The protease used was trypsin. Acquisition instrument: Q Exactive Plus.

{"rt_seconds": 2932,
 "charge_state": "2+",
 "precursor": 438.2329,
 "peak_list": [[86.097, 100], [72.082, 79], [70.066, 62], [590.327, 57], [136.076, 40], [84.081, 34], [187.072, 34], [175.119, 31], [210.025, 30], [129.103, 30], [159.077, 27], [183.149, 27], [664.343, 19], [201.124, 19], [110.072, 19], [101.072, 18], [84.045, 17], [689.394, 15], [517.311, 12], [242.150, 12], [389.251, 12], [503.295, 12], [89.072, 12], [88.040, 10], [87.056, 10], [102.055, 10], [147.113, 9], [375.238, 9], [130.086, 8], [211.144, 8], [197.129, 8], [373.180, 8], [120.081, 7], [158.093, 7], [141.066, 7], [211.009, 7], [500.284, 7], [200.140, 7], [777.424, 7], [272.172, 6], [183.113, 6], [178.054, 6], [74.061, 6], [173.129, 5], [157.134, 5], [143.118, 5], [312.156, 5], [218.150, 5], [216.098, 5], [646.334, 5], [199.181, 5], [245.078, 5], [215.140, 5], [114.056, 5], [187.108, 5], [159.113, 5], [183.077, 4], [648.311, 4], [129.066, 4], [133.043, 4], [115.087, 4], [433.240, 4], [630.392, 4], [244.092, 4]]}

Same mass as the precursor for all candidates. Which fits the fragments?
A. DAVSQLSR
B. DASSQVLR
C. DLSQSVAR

The answer is A.

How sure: very strong, 99%
Explained peaks:
* 86.10 = imm(L/I)
* 72.08 = imm(V)
* 590.33 = y5
* 187.07 = b2
* 175.12 = y1
* 159.08 = a2
* 101.07 = imm(Q)
* 84.05 = imm(Q-17)
* 689.39 = y6
* 503.30 = y4
* 88.04 = a1
* 375.24 = y3
* 158.09 = y1-17